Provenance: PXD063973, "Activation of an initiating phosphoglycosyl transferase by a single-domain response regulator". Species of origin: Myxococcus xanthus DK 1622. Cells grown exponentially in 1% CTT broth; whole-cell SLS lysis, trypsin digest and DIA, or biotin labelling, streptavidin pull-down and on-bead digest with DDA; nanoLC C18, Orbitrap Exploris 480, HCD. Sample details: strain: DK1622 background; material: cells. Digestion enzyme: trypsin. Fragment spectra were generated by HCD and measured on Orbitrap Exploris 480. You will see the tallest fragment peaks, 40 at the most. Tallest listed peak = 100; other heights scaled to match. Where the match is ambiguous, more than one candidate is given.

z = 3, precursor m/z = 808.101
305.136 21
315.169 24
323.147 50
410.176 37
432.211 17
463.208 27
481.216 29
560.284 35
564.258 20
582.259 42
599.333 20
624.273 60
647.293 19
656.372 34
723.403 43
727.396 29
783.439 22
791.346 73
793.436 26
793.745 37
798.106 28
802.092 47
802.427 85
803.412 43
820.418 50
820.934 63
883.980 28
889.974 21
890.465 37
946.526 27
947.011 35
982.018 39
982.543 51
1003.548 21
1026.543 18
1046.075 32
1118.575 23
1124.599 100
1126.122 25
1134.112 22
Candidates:
1. SNLQALRPVSQGQSGSRPAAIER - 0.60
2. another sequence or form - 0.40
Observed mass: 2421.281 Da
Annotated peaks: 656.372 = y6; 820.418 = y16^2+; 315.169 = b3; 783.439 = b7; 883.980 = b17^2+; 1003.548 = b20^2+; 1124.599 = b22^2+; 1026.543 = y10-NH3; 889.974 = y17-NH3^2+; 946.526 = y18-NH3^2+; 982.018 = y19-NH3^2+; 1046.075 = y20-NH3^2+; 802.092 = precursor-H2O^3+; 802.427 = precursor-NH3^3+